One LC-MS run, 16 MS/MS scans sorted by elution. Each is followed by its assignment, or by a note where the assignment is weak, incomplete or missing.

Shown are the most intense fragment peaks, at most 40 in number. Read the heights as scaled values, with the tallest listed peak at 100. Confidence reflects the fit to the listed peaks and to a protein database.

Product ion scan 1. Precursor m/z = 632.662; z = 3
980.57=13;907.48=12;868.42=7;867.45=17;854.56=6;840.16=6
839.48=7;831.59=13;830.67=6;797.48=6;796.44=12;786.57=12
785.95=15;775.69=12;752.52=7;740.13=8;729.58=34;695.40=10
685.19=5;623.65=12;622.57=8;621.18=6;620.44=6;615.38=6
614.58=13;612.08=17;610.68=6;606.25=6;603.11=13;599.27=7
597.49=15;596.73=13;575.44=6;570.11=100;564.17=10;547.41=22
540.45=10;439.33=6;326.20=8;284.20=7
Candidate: TSHITIVVSD(-h2o)GKEEAKEA (confidence 35%); or TSHITIVVS(-h2o)DGKEEAKEA (confidence 25%); or TSHITIVVSDGKE(-h2o)EAKEA (confidence 15%); or TSHITIVVSDGKEE(-h2o)AKEA (confidence 10%)
Localization is not certain.
Observed mass: 1894.964 Da
Matched peaks for the leading candidate:
547.41 → y5
622.57 → y12(2+)
729.58 → y14(2+)
785.95 → y15(2+)
854.56 → y16(2+)
570.11 → y16(3+)
599.27 → y17(3+)
326.20 → b3
439.33 → b4
540.45 → b5
752.52 → b7
740.13 → b14(2+)
775.69 → b15(2+)
839.48 → b16(2+)
830.67 → b16-H2O(2+)

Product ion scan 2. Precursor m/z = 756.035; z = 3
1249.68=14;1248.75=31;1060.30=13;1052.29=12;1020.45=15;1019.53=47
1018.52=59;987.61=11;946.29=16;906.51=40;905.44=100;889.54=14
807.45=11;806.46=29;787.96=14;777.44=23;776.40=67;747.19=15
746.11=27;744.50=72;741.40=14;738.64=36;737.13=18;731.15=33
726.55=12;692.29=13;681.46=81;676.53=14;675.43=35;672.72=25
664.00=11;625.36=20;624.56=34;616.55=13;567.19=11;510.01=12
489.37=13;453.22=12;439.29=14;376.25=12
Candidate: YEDREIVINNN(deam)ETGEITQK (confidence 40%); or YEDREIVINN(deam)NETGEITQK (confidence 20%); or YEDREIVIN(deam)NNETGEITQK (confidence 15%)
Localization is not certain.
Observed mass: 2265.083 Da
Matched peaks for the leading candidate:
376.25 → y3
489.37 → y4
675.43 → y6
776.40 → y7
1248.75 → y11
624.56 → y11(2+)
731.15 → y13(2+)
1052.29 → y18(2+)
806.46 → b6
1018.52 → b8
510.01 → b8(2+)
746.11 → b12(2+)
889.54 → b15(2+)
946.29 → b16(2+)
1060.30 → b18(2+)
453.22 → b7(2+) or y8(2+)
681.46 → y12(2+) or b11(2+)
905.44 → y8 or b7
987.61 → y17(2+) or b17-H2O(2+)
676.53 → y6 isotope
777.44 → y7 isotope
807.45 → b6 isotope
1019.53 → b8 isotope
1249.68 → y11 isotope

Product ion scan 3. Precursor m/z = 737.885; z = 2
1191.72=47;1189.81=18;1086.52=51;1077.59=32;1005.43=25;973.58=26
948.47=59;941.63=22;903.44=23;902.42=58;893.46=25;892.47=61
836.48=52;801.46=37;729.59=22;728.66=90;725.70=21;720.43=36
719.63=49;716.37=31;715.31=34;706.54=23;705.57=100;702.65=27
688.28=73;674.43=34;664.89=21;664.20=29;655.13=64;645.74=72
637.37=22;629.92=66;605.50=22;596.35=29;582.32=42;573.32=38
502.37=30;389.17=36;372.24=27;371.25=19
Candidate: LAVNEM(ox)LN(deam)AIQNK (confidence 99%)
PTMs: oxidation on M6 and deamidation on N8
Calculated mass: 1473.7497 Da
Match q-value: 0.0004
Observed mass: 1473.755 Da
Residues whose order the peaks leave open: L1-A2, Q11-K13
Matched peaks:
389.17 → y3
502.37 → y4
573.32 → y5
688.28 → y6
801.46 → y7
948.47 → y8
1077.59 → y9
1191.72 → y10
596.35 → y10(2+)
645.74 → y11(2+)
674.43 → b6
902.42 → b8
973.58 → b9
1086.52 → b10
371.25 → y3-H2O
372.24 → y3-NH3
728.66 → prec-H2O(2+)
903.44 → b8 isotope

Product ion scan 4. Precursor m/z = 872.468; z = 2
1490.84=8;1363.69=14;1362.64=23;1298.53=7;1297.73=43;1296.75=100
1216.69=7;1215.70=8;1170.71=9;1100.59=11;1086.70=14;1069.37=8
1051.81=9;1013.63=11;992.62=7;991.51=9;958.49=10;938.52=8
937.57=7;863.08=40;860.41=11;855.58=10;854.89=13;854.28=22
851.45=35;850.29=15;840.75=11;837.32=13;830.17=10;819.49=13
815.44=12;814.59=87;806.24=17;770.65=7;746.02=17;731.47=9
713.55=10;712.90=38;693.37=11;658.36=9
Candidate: (cam)-FDKPIQQVNEELVK (confidence 70%)
Observed mass: 1742.921 Da
Matched peaks:
731.47 → y6
958.49 → y8
1086.70 → y9
1296.75 → y11
712.90 → y12(2+)
770.65 → y13(2+)
658.36 → b5
1013.63 → b8
693.37 → b11(2+)
863.08 → prec-H2O(2+)
1297.73 → y11 isotope

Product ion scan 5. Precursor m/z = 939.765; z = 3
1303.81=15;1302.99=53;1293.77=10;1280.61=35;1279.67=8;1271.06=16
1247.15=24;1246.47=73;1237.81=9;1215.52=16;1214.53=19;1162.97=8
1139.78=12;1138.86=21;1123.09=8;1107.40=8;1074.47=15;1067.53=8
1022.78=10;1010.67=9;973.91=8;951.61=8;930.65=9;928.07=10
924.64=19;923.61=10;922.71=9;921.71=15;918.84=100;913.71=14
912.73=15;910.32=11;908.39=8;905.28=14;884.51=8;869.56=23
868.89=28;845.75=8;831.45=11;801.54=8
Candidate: NVISQEEAEKYLQM(ox)AHEFC(cam)PYSK (confidence 40%)
Observed mass: 2816.273 Da
Matched peaks:
801.54 → y6
1067.53 → y8
845.75 → y13(2+)
973.91 → y15(2+)
1246.47 → y20(2+)
1302.99 → y21(2+)

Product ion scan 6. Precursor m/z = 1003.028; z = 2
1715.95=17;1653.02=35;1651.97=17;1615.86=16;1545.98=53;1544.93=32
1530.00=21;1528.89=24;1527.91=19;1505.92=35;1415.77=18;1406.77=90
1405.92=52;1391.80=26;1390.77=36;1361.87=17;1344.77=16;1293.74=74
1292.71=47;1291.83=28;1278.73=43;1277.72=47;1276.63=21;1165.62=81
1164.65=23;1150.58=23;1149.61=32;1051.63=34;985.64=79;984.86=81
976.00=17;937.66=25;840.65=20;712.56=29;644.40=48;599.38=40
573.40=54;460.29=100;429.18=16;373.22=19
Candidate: no confident match
Observed mass: 2004.041 Da

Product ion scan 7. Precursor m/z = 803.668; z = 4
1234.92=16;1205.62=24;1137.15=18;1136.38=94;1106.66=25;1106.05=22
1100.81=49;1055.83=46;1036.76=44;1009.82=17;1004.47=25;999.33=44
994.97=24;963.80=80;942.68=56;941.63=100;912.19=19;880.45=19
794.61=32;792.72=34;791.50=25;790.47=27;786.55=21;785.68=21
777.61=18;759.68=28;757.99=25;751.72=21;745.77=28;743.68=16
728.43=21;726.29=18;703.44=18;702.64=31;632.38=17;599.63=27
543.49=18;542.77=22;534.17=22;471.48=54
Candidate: (cam)-KQFNNNPTTIAGFHLDTDQAPVLDELKK (confidence 30%); or K(cam)QFNNNPTTIAGFHLDTDQAPVLDELKK (confidence 5%)
Localization is not certain.
Observed mass: 3210.643 Da
Matched peaks for the leading candidate:
632.38 → y5
941.63 → y8
471.48 → y8(2+)
792.72 → y14(2+)
963.80 → y17(2+)
999.33 → y18(2+)
1055.83 → y19(2+)
1106.05 → y20(2+)
1205.62 → y22(2+)
1009.82 → y27(3+)
1036.76 → b18(2+)
1100.81 → b19(2+)
1136.38 → b20(2+)
757.99 → b20(3+)
942.68 → y8 isotope

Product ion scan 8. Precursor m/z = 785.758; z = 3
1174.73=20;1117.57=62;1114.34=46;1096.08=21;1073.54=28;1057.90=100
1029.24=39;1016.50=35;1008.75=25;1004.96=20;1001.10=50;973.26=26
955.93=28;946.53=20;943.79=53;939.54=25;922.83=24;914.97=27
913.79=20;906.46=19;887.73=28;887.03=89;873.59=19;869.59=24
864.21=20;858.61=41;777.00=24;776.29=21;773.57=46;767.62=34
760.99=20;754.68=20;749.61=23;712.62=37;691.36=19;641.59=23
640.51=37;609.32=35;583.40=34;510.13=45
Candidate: KIID(cam)IPSDVTVTFDGNHVTVK (confidence 40%); or (cam)-KIIDIPSDVTVTFDGNHVTVK (confidence 20%); or K(cam)IIDIPSDVTVTFDGNHVTVK (confidence 5%)
Localization is not certain.
Observed mass: 2354.252 Da
Matched peaks for the leading candidate:
583.40 → y5
869.59 → y8
1016.50 → y9
1117.57 → y10
609.32 → y11(2+)
858.61 → y16(2+)
914.97 → y17(2+)
1001.10 → y18(2+)
1057.90 → y19(2+)
1114.34 → y20(2+)
640.51 → b5
939.54 → b8
887.03 → b16(2+)
955.93 → b17(2+)
1004.96 → b18(2+)
946.53 → b17-H2O(2+)
1096.08 → b20-H2O(2+)

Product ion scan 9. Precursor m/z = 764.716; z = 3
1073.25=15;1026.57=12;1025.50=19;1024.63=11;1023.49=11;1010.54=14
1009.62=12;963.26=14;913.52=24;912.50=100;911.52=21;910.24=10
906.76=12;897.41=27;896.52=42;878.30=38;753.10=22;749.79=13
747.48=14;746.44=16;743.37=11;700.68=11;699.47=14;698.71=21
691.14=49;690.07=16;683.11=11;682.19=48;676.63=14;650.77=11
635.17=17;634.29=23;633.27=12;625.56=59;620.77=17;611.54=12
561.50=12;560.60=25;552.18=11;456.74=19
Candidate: IAFHEPPINTFLPDSTYW(ox)K (confidence 30%); or IAFHEPPINTFLP(ox)DSTYWK (confidence 5%)
Localization is not certain.
Observed mass: 2291.126 Da
Matched peaks for the leading candidate:
456.74 → y7(2+)
1025.50 → y8
634.29 → b11(2+)
691.14 → b12(2+)
625.56 → b11-H2O(2+)
912.50 → y7 or y15(2+)
1026.57 → y8 isotope

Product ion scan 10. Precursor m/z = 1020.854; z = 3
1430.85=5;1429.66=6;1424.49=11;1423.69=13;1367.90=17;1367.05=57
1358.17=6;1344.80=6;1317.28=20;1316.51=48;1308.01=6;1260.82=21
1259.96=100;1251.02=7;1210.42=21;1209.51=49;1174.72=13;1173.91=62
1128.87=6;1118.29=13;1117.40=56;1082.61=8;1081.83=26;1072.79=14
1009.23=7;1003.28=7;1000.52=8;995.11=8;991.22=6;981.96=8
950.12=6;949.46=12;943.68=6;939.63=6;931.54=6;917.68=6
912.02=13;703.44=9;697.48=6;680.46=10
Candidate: unidentified
Observed mass: 3059.540 Da

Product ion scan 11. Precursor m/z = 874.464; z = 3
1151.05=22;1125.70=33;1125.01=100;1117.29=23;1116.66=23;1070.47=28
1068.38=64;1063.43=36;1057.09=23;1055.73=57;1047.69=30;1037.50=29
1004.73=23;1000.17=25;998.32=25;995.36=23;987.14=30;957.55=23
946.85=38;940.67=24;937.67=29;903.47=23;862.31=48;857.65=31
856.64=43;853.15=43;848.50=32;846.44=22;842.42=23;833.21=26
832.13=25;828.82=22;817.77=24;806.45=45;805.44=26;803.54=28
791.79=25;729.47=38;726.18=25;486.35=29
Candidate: YILGQDKYQVELLTN(deam)LDQLPTR (confidence 50%); or YILGQ(deam)DKYQVELLTNLDQLPTR (confidence 15%); or YILGQDKYQ(deam)VELLTNLDQLPTR (confidence 15%)
Localization is not certain.
Observed mass: 2620.370 Da
Matched peaks for the leading candidate:
486.35 → y4
729.47 → y6
842.42 → y7
957.55 → y8
833.21 → b14(2+)
946.85 → b16(2+)
1004.73 → b17(2+)
1068.38 → b18(2+)
1125.01 → b19(2+)

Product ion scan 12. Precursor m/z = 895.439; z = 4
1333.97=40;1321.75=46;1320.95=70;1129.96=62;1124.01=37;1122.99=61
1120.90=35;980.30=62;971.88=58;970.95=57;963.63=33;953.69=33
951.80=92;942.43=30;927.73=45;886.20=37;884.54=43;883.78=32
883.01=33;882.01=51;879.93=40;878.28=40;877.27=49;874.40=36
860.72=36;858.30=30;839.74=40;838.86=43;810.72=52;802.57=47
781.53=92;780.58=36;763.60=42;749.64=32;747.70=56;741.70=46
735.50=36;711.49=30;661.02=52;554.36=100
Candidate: QTAAQFGDFHVMVNNAGLGPTTPIDTITEEQFK with an M+1 precursor (confidence 45%); or Q(deam)TAAQFGDFHVMVNNAGLGPTTPIDTITEEQFK (confidence 10%)
Observed mass: 3577.727 Da (M+1 peak)
Matched peaks for the leading candidate:
781.53 → y6
1320.95 → y11
951.80 → b18(2+)
980.30 → b19(2+)
1129.96 → b22(2+)
1333.97 → b12 or b26-H2O(2+)
1321.75 → y11 isotope

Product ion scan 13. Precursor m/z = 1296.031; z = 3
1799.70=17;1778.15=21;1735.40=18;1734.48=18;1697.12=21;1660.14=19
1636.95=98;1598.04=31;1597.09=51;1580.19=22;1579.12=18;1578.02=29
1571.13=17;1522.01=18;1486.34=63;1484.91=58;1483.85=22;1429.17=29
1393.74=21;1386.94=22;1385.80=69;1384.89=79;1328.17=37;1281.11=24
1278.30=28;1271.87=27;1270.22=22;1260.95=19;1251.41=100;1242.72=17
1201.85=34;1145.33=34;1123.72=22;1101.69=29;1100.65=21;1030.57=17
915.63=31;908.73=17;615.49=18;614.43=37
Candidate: VAVAGGIKPDTIKDIVAESPDLVIVGGGIAN(deam)ADDPVEAAK (confidence 80%)
Observed mass: 3885.071 Da
Matched peaks:
614.43 → y6
915.63 → y9
1030.57 → y10
1101.69 → y11
1271.87 → y13
1484.91 → y16
1697.12 → y18
1660.14 → y33(2+)
908.73 → b10
1578.02 → b16
1778.15 → b18
1145.33 → b23(2+)
1201.85 → b24(2+)
1251.41 → b25(2+)
1393.74 → b29(2+)
1429.17 → b30(2+)
1486.34 → b31(2+)
1522.01 → b32(2+)
1636.95 → b34(2+)
1799.70 → b37(2+)
1328.17 → b28-H2O(2+)
615.49 → y6 isotope
1579.12 → b16 isotope

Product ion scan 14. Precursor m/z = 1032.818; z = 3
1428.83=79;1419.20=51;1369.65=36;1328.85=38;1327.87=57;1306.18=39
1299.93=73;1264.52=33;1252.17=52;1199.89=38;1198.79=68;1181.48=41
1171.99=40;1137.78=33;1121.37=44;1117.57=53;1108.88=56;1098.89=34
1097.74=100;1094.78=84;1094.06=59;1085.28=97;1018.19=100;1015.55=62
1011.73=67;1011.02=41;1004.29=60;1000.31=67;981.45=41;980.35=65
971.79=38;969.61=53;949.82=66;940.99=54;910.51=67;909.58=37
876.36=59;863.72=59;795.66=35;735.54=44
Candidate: GKEN(deam)AFFDPNTEM(ox)GLTETAYQFTAGVLK (confidence 60%); or GKENAFFDPN(deam)TEM(ox)GLTETAYQFTAGVLK (confidence 10%); or GKEN(deam)AFFDP(ox)NTEMGLTETAYQFTAGVLK (confidence 10%)
Localization is not certain.
Observed mass: 3095.432 Da
Matched peaks for the leading candidate:
735.54 → y7
863.72 → y8
1097.74 → y10
1198.79 → y11
1327.87 → y12
1428.83 → y13
1094.06 → y20(2+)
910.51 → b8
1117.57 → b20(2+)
1369.65 → b25(2+)
1419.20 → b26(2+)
1098.89 → y10 isotope
1199.89 → y11 isotope
1328.85 → y12 isotope

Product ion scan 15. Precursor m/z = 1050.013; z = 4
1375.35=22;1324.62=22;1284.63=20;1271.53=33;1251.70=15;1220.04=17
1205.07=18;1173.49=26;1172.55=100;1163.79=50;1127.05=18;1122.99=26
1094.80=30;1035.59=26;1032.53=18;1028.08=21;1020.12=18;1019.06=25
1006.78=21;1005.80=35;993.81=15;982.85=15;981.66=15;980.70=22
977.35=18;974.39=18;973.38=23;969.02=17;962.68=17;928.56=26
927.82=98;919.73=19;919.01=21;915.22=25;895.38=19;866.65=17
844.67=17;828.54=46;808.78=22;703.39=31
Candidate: NIVTEYQDALRDVVATGVQN(deam)GVPTPGFSSSINYYDSYR (confidence 40%); or NIVTEYQDALRDVVATGVQNGVPTPGFSSSINYYDSYR with an M+1 precursor (confidence 35%)
Observed mass: 4196.023 Da
Matched peaks for the leading candidate:
703.39 → y5
828.54 → y14(2+)
927.82 → y16(2+)
1005.80 → y18(2+)
1127.05 → y20(2+)
1205.07 → y22(2+)
844.67 → b15(2+)
1094.80 → b20(2+)
1122.99 → b21(2+)
1172.55 → b22(2+)
1271.53 → b24(2+)
1028.08 → b19-H2O(2+)
1163.79 → b22-H2O(2+)

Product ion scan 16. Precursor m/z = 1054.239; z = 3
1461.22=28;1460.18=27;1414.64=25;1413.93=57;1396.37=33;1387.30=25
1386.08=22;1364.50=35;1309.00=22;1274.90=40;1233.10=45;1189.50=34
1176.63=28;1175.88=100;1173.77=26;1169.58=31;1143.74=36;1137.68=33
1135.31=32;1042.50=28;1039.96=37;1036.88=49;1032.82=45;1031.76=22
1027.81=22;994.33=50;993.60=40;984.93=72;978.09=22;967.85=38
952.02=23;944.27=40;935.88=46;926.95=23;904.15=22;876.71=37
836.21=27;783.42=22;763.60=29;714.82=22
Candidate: (cam)-IIKENIQAALEYGAVDTVIDAIDTIVTSK (confidence 30%)
Observed mass: 3159.695 Da
Matched peaks:
763.60 → y7
876.71 → y8
1175.88 → y11
1274.90 → y12
967.85 → b8
836.21 → b15(2+)
944.27 → b17(2+)
993.60 → b18(2+)
1364.50 → b25(2+)
1413.93 → b26(2+)

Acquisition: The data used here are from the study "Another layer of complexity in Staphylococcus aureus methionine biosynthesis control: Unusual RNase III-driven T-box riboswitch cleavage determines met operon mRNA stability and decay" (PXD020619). organism=Staphylococcus aureus subsp. aureus str. Newman. The study examines how a T-box riboswitch and RNase III/RNase J-mediated RNA decay control the methionine biosynthesis operon metICFE-mdh in Staphylococcus aureus. For proteomics, bacteria grown in chemically defined medium without methionine were given methionine and sampled over time, both for label-free protein quantification and for protein half-life determination by a SILAC-style heavy/light arginine and lysine medium switch. Experimental condition: strain: Newman; material: cells; medium: chemically defined medium without methionine; treatment: methionine addition after methionine deprivation; dose: 10 mM methionine; time: 60 min after methionine addition; method: Orbitrap Elite, label-free. Peptides were produced with trypsin as the protease. The spectra were recorded with CID fragmentation. The fragment scans are low resolution (about ±0.5 m/z).